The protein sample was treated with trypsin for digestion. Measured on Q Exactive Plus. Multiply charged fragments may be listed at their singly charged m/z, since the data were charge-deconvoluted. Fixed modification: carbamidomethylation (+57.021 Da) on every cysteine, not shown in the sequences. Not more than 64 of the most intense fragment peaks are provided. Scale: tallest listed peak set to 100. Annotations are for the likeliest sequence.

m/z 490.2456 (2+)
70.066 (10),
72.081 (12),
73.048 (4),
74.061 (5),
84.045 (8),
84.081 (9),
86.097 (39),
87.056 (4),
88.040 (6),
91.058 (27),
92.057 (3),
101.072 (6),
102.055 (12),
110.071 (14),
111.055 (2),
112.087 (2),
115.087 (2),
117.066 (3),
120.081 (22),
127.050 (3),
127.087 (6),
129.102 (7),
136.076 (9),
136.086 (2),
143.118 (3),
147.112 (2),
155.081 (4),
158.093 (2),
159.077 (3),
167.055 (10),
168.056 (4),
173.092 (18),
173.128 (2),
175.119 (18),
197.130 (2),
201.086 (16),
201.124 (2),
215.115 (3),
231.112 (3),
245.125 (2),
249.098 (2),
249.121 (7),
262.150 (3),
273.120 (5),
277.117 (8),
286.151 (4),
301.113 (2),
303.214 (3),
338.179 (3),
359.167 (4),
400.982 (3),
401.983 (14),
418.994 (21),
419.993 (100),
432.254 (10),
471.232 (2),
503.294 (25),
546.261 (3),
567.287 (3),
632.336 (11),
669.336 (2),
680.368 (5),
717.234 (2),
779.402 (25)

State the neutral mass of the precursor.
Take the m/z, subtract 1.00728, multiply what remains by 2, and you get 978.477 Da.

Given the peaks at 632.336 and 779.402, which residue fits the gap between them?
They sit 147.066 apart, and that matches phenylalanine (F) (residue mass 147.068).

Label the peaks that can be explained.
y1	175.119
y2	262.150
y4	432.254
y5	503.294
y6	632.336
y7	779.402
b2	201.086
y1-NH3	158.093
y2-NH3	245.125
a2	173.092
immonium E-H2O	84.045
immonium L/I	86.097
immonium E	102.055
immonium R-NH3	112.087
immonium F	120.081

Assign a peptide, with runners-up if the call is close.
AEFEAGISR
Est. probability: 0.99

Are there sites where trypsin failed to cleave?
There are none.

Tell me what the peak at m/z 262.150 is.
Ion y2 is the peak at m/z 262.150: the last 2 residues (SR), charge 1+.